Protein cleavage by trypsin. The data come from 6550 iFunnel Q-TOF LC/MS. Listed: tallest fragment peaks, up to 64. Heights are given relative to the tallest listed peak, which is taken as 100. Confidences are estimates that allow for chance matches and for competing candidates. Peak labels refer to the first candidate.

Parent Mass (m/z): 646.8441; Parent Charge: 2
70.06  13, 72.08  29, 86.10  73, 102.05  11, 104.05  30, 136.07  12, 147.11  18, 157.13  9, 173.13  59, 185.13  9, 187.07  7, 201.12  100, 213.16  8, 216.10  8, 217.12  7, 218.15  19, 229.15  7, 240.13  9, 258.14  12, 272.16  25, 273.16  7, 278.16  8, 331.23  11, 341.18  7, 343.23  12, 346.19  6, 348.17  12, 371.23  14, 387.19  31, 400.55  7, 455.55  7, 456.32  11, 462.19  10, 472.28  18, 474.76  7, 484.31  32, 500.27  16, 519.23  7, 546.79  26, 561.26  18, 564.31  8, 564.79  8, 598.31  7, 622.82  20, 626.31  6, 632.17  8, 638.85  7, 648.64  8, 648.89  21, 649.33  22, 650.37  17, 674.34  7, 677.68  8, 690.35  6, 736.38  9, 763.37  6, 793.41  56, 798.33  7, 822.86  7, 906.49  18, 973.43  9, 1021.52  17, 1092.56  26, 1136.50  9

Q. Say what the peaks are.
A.
y1+: 147.11
y2+: 218.15
y3+: 331.23
y6+: 736.38
y7+: 793.41
y8+: 906.49
y9+: 1021.52
y10+: 1092.56
b2+: 201.12
b3+: 272.16
b4+: 387.19
b5+: 500.27
a2+: 173.13
a5+: 472.28
LA-CO internal: 157.13
LA internal: 185.13
AD internal: 187.07
L/I immonium: 86.10
E immonium: 102.05

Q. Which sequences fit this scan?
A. SLADIGEFELAK (probable, 90%)

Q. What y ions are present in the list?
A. y1, y2, y3, y6, y7, y8, y9 and y10.